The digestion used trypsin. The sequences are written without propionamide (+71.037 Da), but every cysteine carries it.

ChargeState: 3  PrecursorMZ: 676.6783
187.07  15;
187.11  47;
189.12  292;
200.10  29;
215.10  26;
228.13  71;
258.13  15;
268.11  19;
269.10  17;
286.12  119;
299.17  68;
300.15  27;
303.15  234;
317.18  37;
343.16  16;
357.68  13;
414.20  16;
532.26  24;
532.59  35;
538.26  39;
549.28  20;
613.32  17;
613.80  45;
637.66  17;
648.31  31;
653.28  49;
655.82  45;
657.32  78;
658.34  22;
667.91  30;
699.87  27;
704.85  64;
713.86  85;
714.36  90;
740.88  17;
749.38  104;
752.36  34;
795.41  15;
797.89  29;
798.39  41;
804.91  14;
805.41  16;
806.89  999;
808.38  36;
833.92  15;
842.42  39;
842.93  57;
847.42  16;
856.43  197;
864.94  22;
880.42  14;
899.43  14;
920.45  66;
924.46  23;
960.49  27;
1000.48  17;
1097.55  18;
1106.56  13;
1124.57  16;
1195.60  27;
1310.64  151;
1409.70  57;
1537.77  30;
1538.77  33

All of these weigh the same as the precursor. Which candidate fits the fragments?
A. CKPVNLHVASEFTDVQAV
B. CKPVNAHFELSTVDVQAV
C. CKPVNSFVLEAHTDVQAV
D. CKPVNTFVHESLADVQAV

Choice D, CKPVNTFVHESLADVQAV.

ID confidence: 0.99
Fragment matches: 806.89 [b(14)++], 189.12 [y(2)], 303.15 [b(2)], 856.43 [b(15)++], 286.12 [b(2)-NH3], 749.38 [b(13)++], 714.36 [b(6)], 713.86 [b(12)++], 657.32 [b(11)++], 228.13 [internal VQ], 299.17 [y(3)-H2O], 920.45 [b(16)++], 704.85 [b(12)-H2O++], 1409.70 [b(12)-NH3], 187.11 [internal DV-CO], 613.80 [b(10)++], 798.39 [b(14)-NH3++], 317.18 [y(3)], 648.31 [b(11)-H2O++], 200.10 [internal QA], 797.89 [b(14)-H2O++], 960.49 [b(8)], 300.15 [y(3)-NH3], 215.10 [internal DV], 549.28 [b(9)++], 1097.55 [b(9)], 613.32 [b(5)], 414.20 [internal ADVQ], 847.42 [b(15)-H2O++], 343.16 [internal DVQ], 187.07 [internal AD], 357.68 [b(6)++]